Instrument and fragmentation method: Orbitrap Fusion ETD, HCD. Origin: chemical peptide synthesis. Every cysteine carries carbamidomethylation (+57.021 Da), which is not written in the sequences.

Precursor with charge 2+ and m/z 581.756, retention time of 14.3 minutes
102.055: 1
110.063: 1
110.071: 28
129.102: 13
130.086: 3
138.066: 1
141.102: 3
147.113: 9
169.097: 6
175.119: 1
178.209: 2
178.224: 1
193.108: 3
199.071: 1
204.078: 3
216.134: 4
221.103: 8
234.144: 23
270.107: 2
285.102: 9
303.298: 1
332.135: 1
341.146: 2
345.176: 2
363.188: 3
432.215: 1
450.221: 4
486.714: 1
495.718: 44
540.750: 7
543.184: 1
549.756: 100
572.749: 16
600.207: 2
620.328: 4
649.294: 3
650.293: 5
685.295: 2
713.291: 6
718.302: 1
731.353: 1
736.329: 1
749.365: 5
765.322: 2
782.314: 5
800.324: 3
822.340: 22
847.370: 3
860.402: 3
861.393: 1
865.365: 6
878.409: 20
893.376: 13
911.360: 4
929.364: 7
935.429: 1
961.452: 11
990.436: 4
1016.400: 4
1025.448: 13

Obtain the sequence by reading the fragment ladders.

Precursor record: m/z 581.756 | charge 2+ | neutral mass 1161.497 Da.

Starting from water plus a proton (19.018), the y series reads from the C-terminus:
y1 147.113: +128.095 = K
y2 234.144: +87.031 = S
y3 363.188: +129.044 = E
y4 450.221: +87.033 = S
y6 620.328: +170.107 = tentatively A + V, or G + L/I, order unknown
y7 749.365: +129.037 = E
y8 878.409: +129.044 = E
y9 1025.448: +147.039 = M(+15.99)
Taking the last y ion from MH+ leaves 137.06 = H

b-ion series, N-terminus onward, starting at 1.007 (a proton):
b2 285.102: +284.095 = tentatively H + M(+15.99), order unknown
b4 543.184: +258.082 = possibly E + E
b5 600.207: +57.023 = G
b6 713.291: +113.084 = L/I
b7 800.324: +87.033 = S
b8 929.364: +129.040 = E
b9 1016.400: +87.036 = S
Remainder from the last b ion to MH+ minus water: 128.09 = K

The spectrum is assigned to HM(ox)EEGLSESK, calculated mass 1161.497 Da. The ladders do not distinguish L from I.

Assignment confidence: 99%
Assignments: 147.113 is y1, 234.144 is y2, 363.188 is y3, 450.221 is y4, 620.328 is y6, 749.365 is y7, 878.409 is y8, 1025.448 is y9, 285.102 is b2, 543.184 is b4, 600.207 is b5, 713.291 is b6, 800.324 is b7, 929.364 is b8, 1016.400 is b9, 129.102 is y1-H2O, 130.086 is y1-NH3, 216.134 is y2-H2O, 345.176 is y3-H2O, 432.215 is y4-H2O, 731.353 is y7-H2O, 860.402 is y8-H2O, 961.452 is y9-CH4SO, 221.103 is b2-CH4SO, 649.294 is b6-CH4SO, 736.329 is b7-CH4SO, 782.314 is b7-H2O, 865.365 is b8-CH4SO, 911.360 is b8-H2O, 685.295 is a6, 549.756 is parent-CH4SO^2, 572.749 is parent-H2O^2, 102.055 is immonium E, 110.071 is immonium H, 861.393 is y8-H2O+i